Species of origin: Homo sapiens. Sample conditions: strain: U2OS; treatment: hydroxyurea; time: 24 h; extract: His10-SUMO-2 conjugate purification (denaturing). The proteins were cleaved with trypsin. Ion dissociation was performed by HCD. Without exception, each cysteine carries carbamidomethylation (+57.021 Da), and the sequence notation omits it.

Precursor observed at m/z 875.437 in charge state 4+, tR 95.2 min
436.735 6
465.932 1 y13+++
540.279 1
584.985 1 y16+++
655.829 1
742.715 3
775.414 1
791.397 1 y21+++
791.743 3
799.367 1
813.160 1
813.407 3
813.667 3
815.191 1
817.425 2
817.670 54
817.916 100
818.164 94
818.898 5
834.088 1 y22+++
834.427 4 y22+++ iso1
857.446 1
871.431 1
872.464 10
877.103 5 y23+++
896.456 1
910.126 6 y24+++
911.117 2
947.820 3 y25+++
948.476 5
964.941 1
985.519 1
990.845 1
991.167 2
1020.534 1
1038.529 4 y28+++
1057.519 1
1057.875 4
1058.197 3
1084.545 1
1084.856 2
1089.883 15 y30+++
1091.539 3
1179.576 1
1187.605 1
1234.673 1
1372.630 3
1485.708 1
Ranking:
#1 TEPGGSQLVEQFTQQDLEDGRLGLEVGRPEGR via the M+1 peak - 85%
Mods: none
Molecular formula: C147H237N45O54
Theoretical neutral mass: 3496.7183 Da
Matched intensity: 11%
Bonds covered: 9 of 31
Protein: Chondroitin sulfate proteoglycan 4 (CSPG4, Q6UVK1)
Taxon: Homo sapiens
Measured neutral mass: 3497.719 Da (M+1 peak)